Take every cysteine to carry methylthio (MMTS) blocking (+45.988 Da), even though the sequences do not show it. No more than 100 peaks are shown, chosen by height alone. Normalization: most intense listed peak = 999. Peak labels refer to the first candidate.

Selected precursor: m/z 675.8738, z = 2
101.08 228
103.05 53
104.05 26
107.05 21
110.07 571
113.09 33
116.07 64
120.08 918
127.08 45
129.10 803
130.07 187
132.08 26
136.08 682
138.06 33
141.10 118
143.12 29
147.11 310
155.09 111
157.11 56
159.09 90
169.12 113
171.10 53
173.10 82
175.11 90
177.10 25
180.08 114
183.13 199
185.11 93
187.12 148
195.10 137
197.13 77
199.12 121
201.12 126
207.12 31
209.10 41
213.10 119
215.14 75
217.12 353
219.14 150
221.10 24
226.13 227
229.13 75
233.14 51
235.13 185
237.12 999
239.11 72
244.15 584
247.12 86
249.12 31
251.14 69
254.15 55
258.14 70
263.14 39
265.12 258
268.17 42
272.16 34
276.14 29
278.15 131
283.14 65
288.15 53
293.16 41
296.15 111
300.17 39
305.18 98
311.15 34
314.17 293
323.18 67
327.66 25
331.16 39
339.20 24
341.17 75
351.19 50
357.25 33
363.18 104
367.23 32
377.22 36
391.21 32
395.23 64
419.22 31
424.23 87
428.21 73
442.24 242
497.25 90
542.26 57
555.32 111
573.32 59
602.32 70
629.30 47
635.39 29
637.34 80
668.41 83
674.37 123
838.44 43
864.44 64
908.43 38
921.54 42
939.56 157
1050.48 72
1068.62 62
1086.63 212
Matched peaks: 110.07 immonium H, 120.08 immonium F, 129.10 y1-H2O+, 136.08 immonium Y, 237.12 a2+, 265.12 b2+, 305.18 y3+, 424.23 y4-H2O+, 442.24 y4+, 555.32 y5+, 668.41 y6+, 939.56 y9+, 1068.62 y10-H2O+, 1086.63 y10+
Possible sequences:
- TYFGTLLIHTGK (firm)
Calculated mass: 1349.7343 Da
Error: -1.0 ppm
Bonds covered: 6 of 11
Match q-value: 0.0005
Measured neutral mass: 1349.733 Da
Order taken from the database: T1-Y2, G4-L6, T10-K12

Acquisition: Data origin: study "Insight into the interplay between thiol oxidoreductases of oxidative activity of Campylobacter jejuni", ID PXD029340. The sample derives from Campylobacter jejuni subsp. jejuni 81116. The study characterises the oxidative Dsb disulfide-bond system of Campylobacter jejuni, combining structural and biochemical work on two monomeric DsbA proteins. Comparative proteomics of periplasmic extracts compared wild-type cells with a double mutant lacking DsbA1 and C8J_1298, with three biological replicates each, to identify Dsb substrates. The sample: strain: 81116; genome: CP000814; material: cells; extract: periplasmic proteins (osmotic shock, TCA precipitation); medium: BHI with 5% fetal bovine serum; time: 16-18 h; setting: microaerobic, 37 °C. The peptides come from proteins digested with trypsin. The instrument in this experiment was Q Exactive.